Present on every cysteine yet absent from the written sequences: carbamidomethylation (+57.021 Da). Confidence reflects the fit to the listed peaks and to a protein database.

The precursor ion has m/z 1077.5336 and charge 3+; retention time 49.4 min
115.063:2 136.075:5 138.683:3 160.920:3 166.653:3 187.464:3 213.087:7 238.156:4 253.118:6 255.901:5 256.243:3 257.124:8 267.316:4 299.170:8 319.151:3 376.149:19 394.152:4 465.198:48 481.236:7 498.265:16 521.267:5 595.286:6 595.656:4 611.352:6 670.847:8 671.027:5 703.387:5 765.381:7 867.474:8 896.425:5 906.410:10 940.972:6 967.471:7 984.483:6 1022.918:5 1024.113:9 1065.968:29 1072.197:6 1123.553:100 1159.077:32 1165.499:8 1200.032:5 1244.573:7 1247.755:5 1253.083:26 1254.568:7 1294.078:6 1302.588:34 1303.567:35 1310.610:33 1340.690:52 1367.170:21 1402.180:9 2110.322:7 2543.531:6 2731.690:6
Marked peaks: [(521.267, "y5"), (1340.690, "y14"), (670.847, "y14 2+"), (1123.553, "y23 2+"), (1159.077, "y24 2+ +A"), (1253.083, "y26 2+ +GM"), (1402.180, "y29 2+ +ALN"), (299.170, "b3 +GLQ"), (498.265, "b5 +QA"), (611.352, "b6 +L"), (984.483, "b10"), (1244.573, "y26-NH3 2+"), (481.236, "b5-NH3"), (765.381, "b8-NH3"), (896.425, "b9-NH3"), (967.471, "b10-NH3"), (257.124, "internal QQ")]
Possible peptides: {"GLQQALNGMAPPGDTAMHVPAGSVASHLGTTSR via the M+1 peak": "85%", "something else": "15%"}
Calculated mass: 3228.5768 Da
Explained intensity: 44%
From protein: Tumor necrosis factor ligand superfamily member 8 (TNFSF8, P32971)
Residues: 4-36
Organism: Homo sapiens
Precursor neutral mass: 3229.579 Da (M+1 peak)
Order taken from the database: G1-Q3, G8-M9, P11-V19, P20-L28, G29-R33

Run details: Source organism: Homo sapiens. The peptide ions were fragmented by HCD.